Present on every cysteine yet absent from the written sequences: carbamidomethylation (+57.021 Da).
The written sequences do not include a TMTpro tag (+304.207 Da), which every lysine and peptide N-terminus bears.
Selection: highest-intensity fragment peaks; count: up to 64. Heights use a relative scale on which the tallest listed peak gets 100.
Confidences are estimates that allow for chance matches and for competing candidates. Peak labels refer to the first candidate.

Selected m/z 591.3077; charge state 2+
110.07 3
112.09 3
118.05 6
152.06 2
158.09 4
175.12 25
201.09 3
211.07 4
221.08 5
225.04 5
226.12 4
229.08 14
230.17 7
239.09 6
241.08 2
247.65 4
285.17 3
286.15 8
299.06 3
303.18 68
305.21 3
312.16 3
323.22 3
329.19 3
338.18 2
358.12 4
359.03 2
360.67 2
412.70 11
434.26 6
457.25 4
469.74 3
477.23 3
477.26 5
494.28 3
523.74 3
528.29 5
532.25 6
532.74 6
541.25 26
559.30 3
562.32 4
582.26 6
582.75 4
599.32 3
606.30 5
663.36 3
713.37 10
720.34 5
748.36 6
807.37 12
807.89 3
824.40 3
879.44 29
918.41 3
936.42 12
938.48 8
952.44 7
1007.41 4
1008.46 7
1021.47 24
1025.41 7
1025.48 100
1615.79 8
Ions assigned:
175.12: y1
303.18: y2
748.36: y6
434.26: b1
562.32: b2
663.36: b3
879.44: b5
158.09: y1-NH3
285.17: y2-H2O
286.15: y2-NH3
112.09: immonium R-NH3
305.21: tag ion
Top hit: EQTTDQR
Probability correct: 95%
Modifications: only the fixed ones
Mass error: -0.0 ppm
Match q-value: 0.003
Protein match: Coiled-coil domain-containing protein 174 (Ccdc174, Q3U155)
Location: 273-279
Organism: Mus musculus
Order taken from the database: T4-D5

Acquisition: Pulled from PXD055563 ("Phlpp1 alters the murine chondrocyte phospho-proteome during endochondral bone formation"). Sample organism: Mus musculus. Recorded for this sample: material: chondrocytes; extract: total protein (unenriched); fraction: 06. The peptides result from digestion with trypsin. MS used: Orbitrap Fusion Lumos.